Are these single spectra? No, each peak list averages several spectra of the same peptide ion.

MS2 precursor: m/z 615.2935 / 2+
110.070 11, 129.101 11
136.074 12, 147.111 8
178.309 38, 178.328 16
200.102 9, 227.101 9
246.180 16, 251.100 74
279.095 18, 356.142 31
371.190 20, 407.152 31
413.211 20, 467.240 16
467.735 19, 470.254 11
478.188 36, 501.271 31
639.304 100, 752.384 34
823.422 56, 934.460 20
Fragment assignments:
147.111 y1
413.211 y3
639.304 y5
752.384 y6
823.422 y7
279.095 b2
407.152 b3
478.188 b4
129.101 y1-H2O
934.460 y8-NH3
467.240 y8-H2O²⁺
467.735 y8-NH3²⁺
251.100 a2
200.102 internal QA
227.101 internal PE
110.070 imm(H)
136.074 imm(Y)
Call: DYQALPEHEK
Confidence in the match: near certain, 99%
Modifications: none | Chemical formula: C54H80N14O19 | Theoretical neutral mass: 1228.5724 Da | Backbone bonds with an ion: 6 of 9 | Taxon: Escherichia coli | Order taken from the database: D1-Y2, P6-E7, H8-E9

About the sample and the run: Biological source: Escherichia coli. How were the ions fragmented? By HCD.